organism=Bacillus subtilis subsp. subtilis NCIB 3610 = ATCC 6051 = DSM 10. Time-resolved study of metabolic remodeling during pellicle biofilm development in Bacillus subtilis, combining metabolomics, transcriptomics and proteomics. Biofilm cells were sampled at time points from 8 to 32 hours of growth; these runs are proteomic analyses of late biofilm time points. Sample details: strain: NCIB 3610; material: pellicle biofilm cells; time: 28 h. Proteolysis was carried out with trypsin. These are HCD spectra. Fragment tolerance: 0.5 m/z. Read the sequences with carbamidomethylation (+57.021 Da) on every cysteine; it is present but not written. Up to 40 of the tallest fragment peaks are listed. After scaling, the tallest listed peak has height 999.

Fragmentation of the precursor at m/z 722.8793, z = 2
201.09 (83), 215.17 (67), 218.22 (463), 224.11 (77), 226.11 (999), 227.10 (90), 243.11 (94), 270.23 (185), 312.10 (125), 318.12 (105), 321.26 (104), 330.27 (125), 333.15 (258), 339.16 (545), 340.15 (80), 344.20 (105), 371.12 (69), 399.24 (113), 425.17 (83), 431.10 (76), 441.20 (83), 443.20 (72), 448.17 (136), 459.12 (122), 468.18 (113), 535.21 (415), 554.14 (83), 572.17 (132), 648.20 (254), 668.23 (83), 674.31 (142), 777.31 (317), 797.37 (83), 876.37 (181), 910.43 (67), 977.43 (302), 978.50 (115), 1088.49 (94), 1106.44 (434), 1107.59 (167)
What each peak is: y2+ +AK at 218.22 | y3+ +D at 333.15 | y4+ +D at 448.17 | y5+ +S at 535.21 | y6+ +I at 648.20 | y7+ +E at 777.31 | y8+ +V at 876.37 | y9+ +T at 977.43 | y10+ +E at 1106.44 | y12++ +KI at 674.31 | b2+ +PK at 226.11 | b3+ +I at 339.16 | b4+ +E at 468.18 | b6+ +TV at 668.23 | b7+ +E at 797.37 | b7++ at 399.24 | b8+ +I at 910.43 | y2-NH3+ at 201.09 | y4-NH3+ at 431.10 | y10-H2O+ at 1088.49 | b3-H2O+ at 321.26 | y9+ isotope at 978.50 | y10+ isotope at 1107.59
What it could be:
* PKIETVEISDDAK [near certain, 99%]
Elemental formula: C62H105N15O24
Share of listed intensity explained: 77%
Cleavages seen: 11 of 12
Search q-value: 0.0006
Protein match: DNA-directed RNA polymerase subunit alpha (rpoA, P20429)
Position in protein: 7-19
Order not shown by the fragments: A12-K13